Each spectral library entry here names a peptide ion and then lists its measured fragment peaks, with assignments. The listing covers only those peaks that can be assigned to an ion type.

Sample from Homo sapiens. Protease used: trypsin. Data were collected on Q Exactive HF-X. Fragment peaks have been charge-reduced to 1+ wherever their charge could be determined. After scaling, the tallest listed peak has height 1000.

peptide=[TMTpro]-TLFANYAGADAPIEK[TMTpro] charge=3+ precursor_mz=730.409
120.081, 321 <imm F>
136.076, 902 <imm Y>
158.093, 66 <internal AN-CO>
169.097, 40 <internal AP>
183.150, 318 <internal PI-CO>
186.088, 82 <internal AN>
200.103, 41 <internal AGA>
211.144, 108 <internal PI>
235.108, 50 <internal YA>
244.093, 92 <internal GAD>
305.215, 151 <cleaved tag>
315.131, 92 <internal AGAD>
406.263, 123 <b1>
451.321, 393 <y1>
519.347, 338 <b2>
562.354, 78 <y2-H2O>
580.364, 529 <y2>
638.420, 61 <a3>
666.416, 595 <b3>
693.449, 155 <y3>
737.453, 544 <b4>
790.501, 723 <y4>
823.503, 85 <a5>
851.497, 1000 <b5>
861.538, 70 <y5>
986.567, 57 <a6>
1014.559, 331 <b6>
1085.601, 54 <b7>
1142.621, 45 <b8>
1328.679, 48 <b10>
Reliability: very high